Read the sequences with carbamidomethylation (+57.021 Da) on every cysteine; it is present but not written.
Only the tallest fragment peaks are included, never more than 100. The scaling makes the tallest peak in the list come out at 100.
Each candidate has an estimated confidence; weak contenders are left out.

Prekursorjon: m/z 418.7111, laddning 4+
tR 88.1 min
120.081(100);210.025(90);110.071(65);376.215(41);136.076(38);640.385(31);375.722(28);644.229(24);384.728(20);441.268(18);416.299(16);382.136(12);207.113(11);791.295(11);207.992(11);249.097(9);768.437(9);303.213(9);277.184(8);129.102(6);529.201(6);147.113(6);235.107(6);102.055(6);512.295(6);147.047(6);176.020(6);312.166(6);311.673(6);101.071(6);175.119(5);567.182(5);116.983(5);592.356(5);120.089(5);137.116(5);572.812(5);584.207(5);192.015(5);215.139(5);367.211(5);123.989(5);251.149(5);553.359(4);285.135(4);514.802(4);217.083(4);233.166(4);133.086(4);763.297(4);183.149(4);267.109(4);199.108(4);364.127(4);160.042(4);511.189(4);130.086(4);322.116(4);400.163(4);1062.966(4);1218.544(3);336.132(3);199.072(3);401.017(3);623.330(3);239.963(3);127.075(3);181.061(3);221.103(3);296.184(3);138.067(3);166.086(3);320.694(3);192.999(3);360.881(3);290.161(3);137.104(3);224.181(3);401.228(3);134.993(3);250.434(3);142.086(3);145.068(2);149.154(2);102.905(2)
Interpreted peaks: immonium F = 120.081, immonium H = 110.071, y6-NH3 2+ = 376.215, y5 = 640.385, y6-H2O 2+ = 375.722, b5 = 644.229, y6 2+ = 384.728, y7 2+ = 441.268, y3 = 416.299, b3 = 382.136, b6 = 791.295, internal-EH-H2O = 249.097, y6 = 768.437, y2 = 303.213, y4 2+ = 277.184, y1-H2O = 129.102, b4 = 529.201, y1 = 147.113, immonium E = 102.055, immonium Q = 101.071, internal-HI = 251.149, y4 = 553.359, internal-HF = 285.135, y8 2+ = 514.802, a2 = 217.083, a6 = 763.297, internal-EH = 267.109, b3-H2O = 364.127, b4-H2O = 511.189, y1-NH3 = 130.086, internal-HFD = 400.163, y5 2+ = 320.694
Ranked matches:
1. DEHFDFIQSHIRK - 99%
Chemical formula: C75H110N22O22 | Calculated monoisotopic mass: 1670.8165 Da | Mass error: -0.7 ppm | Explained intensity: 58% | Cleavages seen: 10 of 12 | From protein: Cytoplasmic dynein 1 light intermediate chain 1 (DYNC1LI1, Q9Y6G9) | Position in protein: 261-273 | Taxon: Homo sapiens | Neutral mass: 1670.815 Da | Residues whose order the peaks leave open: D1-H3

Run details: Sample from Homo sapiens. The sample: material: cultured cells; method: SILAC triplex (light, medium, heavy), Q Exactive HCD DDA; mixed cell types: embryonic stem cells, embryonic stem cell-derived MSC, bone marrow-derived MSC; extract: chromatin-bound protein fraction; fraction: 7. The peptides come from proteins digested with trypsin. Fragmentation type: HCD.